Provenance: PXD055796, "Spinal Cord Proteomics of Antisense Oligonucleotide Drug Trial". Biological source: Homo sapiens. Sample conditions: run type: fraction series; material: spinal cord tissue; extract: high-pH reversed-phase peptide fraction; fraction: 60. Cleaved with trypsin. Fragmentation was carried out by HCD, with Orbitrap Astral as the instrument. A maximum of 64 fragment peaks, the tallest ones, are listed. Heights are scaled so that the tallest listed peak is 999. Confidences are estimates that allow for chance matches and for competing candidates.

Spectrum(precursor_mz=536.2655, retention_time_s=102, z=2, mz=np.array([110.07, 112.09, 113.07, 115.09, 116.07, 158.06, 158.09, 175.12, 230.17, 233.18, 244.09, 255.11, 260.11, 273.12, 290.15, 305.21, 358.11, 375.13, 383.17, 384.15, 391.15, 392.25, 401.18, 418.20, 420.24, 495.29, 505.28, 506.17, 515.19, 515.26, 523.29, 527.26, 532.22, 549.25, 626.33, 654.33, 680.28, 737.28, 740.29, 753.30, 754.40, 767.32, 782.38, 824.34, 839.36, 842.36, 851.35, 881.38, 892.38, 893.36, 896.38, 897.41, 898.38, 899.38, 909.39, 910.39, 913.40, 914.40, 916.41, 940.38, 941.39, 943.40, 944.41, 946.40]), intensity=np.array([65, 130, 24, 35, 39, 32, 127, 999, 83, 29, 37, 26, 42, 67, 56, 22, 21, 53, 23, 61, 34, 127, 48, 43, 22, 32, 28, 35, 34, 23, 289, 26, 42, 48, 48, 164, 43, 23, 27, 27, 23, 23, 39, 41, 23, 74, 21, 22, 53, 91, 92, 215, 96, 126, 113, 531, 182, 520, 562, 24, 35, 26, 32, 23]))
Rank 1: [+304.2071]-MSMGADR (tentative, 40%) or [+304.2071]-SMMGADR (tentative, 40%)
These differ by one swap of neighbours.
Observed mass: 1070.516 Da
Assignments for the leading candidate: 112.09 (imm. R-17) | 158.09 (y1-17) | 175.12 (y1) | 244.09 (int(GAD)) | 260.11 (int(MGA)) | 273.12 (y2-17) | 290.15 (y2) | 305.21 (whole tag) | 375.13 (int(MGAD)) | 401.18 (y4-17) | 418.20 (y4) | 495.29 (a2) | 505.28 (b2-18) | 523.29 (b2) | 527.26 (precursor-18^2) | 532.22 (y5-17) | 549.25 (y5) | 626.33 (a3) | 654.33 (b3) | 754.40 (a5) | 782.38 (b5) | 897.41 (b6)